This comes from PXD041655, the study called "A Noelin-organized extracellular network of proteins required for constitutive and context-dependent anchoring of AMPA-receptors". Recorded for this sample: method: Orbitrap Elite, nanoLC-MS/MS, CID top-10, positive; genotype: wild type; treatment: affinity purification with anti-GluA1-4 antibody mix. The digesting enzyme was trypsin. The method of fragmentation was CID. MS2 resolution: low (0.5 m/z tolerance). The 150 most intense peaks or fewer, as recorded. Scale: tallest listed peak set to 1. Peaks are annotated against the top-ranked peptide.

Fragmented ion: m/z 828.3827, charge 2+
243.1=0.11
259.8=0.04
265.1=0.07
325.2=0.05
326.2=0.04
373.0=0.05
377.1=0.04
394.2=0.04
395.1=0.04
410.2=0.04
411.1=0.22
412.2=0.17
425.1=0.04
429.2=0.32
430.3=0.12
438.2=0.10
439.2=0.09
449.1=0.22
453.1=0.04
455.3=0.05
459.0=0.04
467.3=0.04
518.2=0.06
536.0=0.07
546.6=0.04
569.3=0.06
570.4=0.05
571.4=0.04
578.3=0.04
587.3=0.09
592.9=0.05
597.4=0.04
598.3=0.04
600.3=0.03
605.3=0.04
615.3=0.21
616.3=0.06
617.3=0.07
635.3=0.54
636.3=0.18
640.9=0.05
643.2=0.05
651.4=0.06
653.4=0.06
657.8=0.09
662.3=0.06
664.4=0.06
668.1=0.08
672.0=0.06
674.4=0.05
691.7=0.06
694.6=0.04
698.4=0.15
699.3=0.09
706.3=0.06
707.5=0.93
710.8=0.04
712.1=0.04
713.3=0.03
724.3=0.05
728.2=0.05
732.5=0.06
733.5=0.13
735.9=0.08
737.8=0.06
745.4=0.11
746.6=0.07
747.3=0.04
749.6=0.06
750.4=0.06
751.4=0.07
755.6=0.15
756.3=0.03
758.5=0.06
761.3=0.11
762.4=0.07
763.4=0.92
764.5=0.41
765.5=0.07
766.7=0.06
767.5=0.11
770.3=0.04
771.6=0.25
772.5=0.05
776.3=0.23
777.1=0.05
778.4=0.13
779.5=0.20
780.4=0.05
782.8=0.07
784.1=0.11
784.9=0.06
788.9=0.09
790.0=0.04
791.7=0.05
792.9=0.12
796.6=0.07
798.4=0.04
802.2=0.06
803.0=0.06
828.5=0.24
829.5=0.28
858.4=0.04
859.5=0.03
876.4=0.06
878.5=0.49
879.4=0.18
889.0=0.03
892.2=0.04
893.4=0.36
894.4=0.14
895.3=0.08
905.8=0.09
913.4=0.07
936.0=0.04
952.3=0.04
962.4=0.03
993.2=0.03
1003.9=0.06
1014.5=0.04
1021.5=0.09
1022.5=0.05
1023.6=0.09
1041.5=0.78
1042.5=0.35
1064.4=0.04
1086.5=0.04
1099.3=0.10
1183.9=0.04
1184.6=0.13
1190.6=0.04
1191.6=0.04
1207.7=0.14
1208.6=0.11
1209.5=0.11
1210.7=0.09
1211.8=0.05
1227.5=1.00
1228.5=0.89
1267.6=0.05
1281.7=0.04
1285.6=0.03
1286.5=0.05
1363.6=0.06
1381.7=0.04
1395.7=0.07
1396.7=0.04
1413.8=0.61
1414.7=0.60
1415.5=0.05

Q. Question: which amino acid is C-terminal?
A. Lysine, written K.

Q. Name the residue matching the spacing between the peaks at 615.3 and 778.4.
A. The residue mass of tyrosine (Y) is 163.1, which matches the gap of 163.1.

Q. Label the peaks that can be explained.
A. 449.1 is y(4) | 578.3 is y(5) | 635.3 is y(6) | 763.4 is y(7) | 878.5 is y(8) | 1041.5 is y(9) | 1227.5 is y(10) | 1413.8 is y(11) | 707.5 is y(11)++ | 771.6 is y(12)++ | 243.1 is b(2) | 429.2 is b(3) | 615.3 is b(4) | 778.4 is b(5) | 893.4 is b(6) | 1021.5 is b(7) | 1207.7 is b(9) | 1381.7 is b(10) | 617.3 is y(6)-H2O | 745.4 is y(7)-H2O | 1023.6 is y(9)-H2O | 1395.7 is y(11)-H2O | 411.1 is b(3)-H2O | 597.4 is b(4)-H2O | 598.3 is b(4)-NH3 | 761.3 is b(5)-NH3 | 876.4 is b(6)-NH3 | 1190.6 is b(9)-NH3 | 1363.6 is b(10)-H2O | 587.3 is a(4) | 430.3 is b(3) iso1 | 616.3 is b(4) iso1 | 636.3 is y(6) iso1 | 762.4 is b(5)-NH3 iso1 | 764.5 is y(7) iso1 | 879.4 is y(8) iso1 | 894.4 is b(6) iso1 | 1022.5 is b(7) iso1 | 1042.5 is y(9) iso1 | 1208.6 is b(9) iso1 | 1228.5 is y(10) iso1 | 1396.7 is y(11)-H2O iso1 | 1414.7 is y(11) iso1

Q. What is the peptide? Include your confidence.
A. NKWWYDKGEC[+71.0371]GAK 85%

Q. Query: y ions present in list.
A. y4, y5, y6, y7, y8, y9, y10, y11 and y12.